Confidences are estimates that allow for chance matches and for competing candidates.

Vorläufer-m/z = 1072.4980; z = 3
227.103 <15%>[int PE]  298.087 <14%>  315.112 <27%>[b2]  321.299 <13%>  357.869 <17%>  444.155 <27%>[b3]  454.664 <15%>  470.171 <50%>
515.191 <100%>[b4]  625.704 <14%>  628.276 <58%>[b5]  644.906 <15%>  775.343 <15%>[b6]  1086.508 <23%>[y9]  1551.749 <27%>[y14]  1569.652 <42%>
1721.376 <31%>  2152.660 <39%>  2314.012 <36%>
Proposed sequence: [Carbamidomethyl]-C[Carbamidomethyl]PEALFQPSFLGMEASGIHETTYNSIMK
Chance of being right: 40%

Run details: Sample: Schistosoma mansoni. Protease for the digest: trypsin.